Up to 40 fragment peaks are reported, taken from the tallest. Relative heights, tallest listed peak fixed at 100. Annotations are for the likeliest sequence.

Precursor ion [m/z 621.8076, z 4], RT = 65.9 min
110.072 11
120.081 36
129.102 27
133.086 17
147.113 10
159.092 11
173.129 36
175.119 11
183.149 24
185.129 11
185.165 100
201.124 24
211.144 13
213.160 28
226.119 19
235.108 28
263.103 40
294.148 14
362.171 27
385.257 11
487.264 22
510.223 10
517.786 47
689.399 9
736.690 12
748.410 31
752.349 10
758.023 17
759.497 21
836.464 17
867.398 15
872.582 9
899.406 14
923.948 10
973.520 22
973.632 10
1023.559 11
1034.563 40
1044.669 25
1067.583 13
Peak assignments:
a2+: 185.165
F immonium: 120.081
b2+: 213.160
y1-H2O+: 129.102
internal VDF: 362.171
y18+++: 758.023
y2+: 294.148
y14++: 899.406
H immonium: 110.072
y4+: 510.223
y1+: 147.113
y6+: 752.349
Proposed sequence: LVDFVIHFM[Oxidation]EEIDKEISEM[Oxidation]K (0.90)
PTMs: oxidation on M9 and oxidation on M19; Chemical formula: C111H174N24O36S2; Explained intensity: 35%; Cleavages seen: 6 of 19; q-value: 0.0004; From protein: Actin-related protein 2/3 complex subunit 4 (Arpc4, P59999); Location: 131-150; Organism: Mus musculus

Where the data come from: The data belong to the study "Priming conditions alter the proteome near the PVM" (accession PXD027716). Organism of origin: Mus musculus. Recorded for this sample: strain: T. gondii ME49 expressing GFP and luciferase; material: bone marrow-derived dendritic cells; treatment: Toxoplasma gondii infection; time: 2 h post-infection. The protein sample was treated with trypsin for digestion. How were the spectra acquired? On Q Exactive HF, using HCD.